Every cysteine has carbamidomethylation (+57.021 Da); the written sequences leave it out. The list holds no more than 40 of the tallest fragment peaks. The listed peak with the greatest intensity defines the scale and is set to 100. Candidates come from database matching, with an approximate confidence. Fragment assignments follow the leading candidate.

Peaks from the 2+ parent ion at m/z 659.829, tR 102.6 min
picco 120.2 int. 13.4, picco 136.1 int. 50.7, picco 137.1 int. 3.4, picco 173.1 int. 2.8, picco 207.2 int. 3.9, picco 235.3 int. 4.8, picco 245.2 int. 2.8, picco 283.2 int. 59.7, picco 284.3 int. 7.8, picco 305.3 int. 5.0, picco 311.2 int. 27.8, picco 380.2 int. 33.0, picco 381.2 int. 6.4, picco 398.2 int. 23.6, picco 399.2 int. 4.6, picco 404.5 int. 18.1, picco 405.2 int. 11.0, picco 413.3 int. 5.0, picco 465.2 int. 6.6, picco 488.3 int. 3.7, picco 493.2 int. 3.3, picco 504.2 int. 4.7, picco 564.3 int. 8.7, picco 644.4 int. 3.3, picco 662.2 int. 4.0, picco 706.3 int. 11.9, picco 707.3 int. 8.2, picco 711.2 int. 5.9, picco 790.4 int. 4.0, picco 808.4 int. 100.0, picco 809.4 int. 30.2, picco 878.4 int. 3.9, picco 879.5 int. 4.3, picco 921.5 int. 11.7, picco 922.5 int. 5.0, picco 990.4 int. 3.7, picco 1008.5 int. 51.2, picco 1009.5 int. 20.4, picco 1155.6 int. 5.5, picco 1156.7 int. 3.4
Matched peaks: y(7) at 808.4, a(2) at 283.2, y(9) at 1008.5, b(3)-H2O at 380.2, y(7) 13C at 809.4, b(2) at 311.2, b(3) at 398.2, y(9) 13C at 1009.5, y(7)++ or y(4) at 404.5, imm. F at 120.2, y(8) at 921.5, y(5) at 564.3, b(3)-H2O 13C at 381.2, y(6) at 711.2, y(10) at 1155.6, y(3) at 305.3, y(8) 13C at 922.5, b(3) 13C at 399.2, y(7)-H2O at 790.4, y(9)-H2O at 990.4, y(10) 13C at 1156.7, b(4)-H2O at 493.2
Putative peptide: YFSLPFCVGTK
Match confidence: 99%
Formula: C63H91N13O16S; Calculated mass: 1317.6427 Da; Matched intensity: 76%; Bond coverage: 7 of 10; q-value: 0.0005; Taxon: Danio rerio; Observed mass: 1317.643 Da; Order not fixed by the main ion series: C7-V8, G9-K11

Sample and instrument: Organism of origin: Danio rerio. Sample conditions: material: extracellular vesicles. Proteolysis was carried out with trypsin. Acquisition: HCD on LTQ Orbitrap. The fragment scans are low resolution (about ±0.5 m/z).